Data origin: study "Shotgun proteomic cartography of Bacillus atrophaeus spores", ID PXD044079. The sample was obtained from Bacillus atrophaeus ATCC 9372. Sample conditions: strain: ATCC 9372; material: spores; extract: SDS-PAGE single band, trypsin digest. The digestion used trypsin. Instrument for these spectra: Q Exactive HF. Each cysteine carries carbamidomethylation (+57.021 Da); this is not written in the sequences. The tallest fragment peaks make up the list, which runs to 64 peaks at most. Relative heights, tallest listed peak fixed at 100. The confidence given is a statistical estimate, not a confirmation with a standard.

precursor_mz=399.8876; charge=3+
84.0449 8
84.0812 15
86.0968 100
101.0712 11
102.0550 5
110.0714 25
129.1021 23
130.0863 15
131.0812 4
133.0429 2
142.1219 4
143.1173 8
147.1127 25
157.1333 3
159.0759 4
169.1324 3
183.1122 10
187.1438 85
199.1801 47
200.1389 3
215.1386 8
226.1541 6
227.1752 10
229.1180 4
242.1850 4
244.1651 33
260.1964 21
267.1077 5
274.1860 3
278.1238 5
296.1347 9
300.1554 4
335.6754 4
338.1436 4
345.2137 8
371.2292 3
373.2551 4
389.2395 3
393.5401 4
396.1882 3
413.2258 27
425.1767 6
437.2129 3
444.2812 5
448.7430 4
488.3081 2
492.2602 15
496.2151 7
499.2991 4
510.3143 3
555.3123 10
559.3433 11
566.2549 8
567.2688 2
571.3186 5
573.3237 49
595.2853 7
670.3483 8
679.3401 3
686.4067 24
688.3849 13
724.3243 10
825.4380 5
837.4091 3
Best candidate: TLSAHEAVELK
P(correct): 99%
Mods: none
Molecular formula: C52H88N14O18
Monoisotopic mass: 1196.6401 Da
Precursor error: +0.7 ppm
Bond coverage: 9 of 10
From protein: Enoyl-CoA hydratase (BATR1942_02825, A0ABN3ZBH4)
Protein's organism: Bacillus atrophaeus
Measured neutral mass: 1196.641 Da
Order not fixed by the main ion series: T1-L2
What each peak is: Imm-E-H2O = 84.0449, Imm-K-NH3 = 84.0812, Imm-L/I = 86.0968, Imm-E = 102.0550, Imm-H = 110.0714, y1-H2O = 129.1021, y1-NH3 = 130.0863, internal SA-CO = 131.0812, y1 = 147.1127, internal SA = 159.0759, a2 = 187.1438, b2 = 215.1386, internal VE = 229.1180, y2-H2O = 242.1850, y2 = 260.1964, internal HE = 267.1077, internal SAH-H2O = 278.1238, internal SAH = 296.1347, internal EAV = 300.1554, internal AHE = 338.1436, y3-H2O = 371.2292, y3 = 389.2395, y7 2+ = 413.2258, internal SAHE = 425.1767, internal HEAV = 437.2129, y8 2+ = 448.7430, y4 = 488.3081, y9 2+ = 492.2602, y5 = 559.3433, y6 = 688.3849, y7 = 825.4380